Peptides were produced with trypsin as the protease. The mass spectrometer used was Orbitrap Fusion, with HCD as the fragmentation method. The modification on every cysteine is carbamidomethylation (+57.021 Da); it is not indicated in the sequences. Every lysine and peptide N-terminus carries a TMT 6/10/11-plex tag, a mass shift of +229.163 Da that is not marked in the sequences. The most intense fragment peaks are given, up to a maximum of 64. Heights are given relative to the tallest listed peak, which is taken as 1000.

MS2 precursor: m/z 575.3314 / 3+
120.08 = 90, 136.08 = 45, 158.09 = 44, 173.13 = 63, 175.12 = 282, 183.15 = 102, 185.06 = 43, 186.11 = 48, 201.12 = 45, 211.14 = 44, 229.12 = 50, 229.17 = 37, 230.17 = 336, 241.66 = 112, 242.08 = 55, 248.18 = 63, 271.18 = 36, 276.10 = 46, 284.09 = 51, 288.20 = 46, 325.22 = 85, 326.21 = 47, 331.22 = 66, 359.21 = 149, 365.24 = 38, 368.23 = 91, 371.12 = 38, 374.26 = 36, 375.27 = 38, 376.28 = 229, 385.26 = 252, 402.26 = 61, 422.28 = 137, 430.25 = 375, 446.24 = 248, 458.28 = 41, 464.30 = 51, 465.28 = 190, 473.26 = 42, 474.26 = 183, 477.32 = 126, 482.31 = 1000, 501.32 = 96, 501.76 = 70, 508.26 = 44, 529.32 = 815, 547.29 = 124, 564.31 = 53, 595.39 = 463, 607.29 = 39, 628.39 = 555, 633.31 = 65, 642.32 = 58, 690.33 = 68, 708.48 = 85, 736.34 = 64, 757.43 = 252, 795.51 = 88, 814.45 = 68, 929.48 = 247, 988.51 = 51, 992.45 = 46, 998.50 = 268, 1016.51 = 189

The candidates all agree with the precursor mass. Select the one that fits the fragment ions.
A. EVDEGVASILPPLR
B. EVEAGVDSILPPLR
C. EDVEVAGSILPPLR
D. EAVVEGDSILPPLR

Candidate D, EAVVEGDSILPPLR. Matches among the b and y ions: 12 for A, 13 for B, 11 for C and 16 for D.

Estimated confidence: confident
Matched peaks: 175.12 [y1 +R], 288.20 [y2 +L], 385.26 [y3 +P], 482.31 [y4 +P], 241.66 [y4++], 595.39 [y5 +L], 708.48 [y6 +I], 795.51 [y7 +S], 359.21 [b1 +E], 430.25 [b2 +A], 529.32 [b3 +V], 628.39 [b4 +V], 757.43 [b5 +E], 814.45 [b6 +G], 929.48 [b7 +D], 1016.51 [b8 +S], 158.09 [y1-NH3], 271.18 [y2-NH3], 368.23 [y3-NH3], 464.30 [y4-H2O], 465.28 [y4-NH3], 998.50 [b8-H2O], 331.22 [a1], 402.26 [a2], 501.32 [a3], 988.51 [a8], 173.13 [internal-SI-CO], 183.15 [internal-LP-CO], 201.12 [internal-SI], 211.14 [internal-LP], 229.12 [internal-VE], 230.17 [intact tag]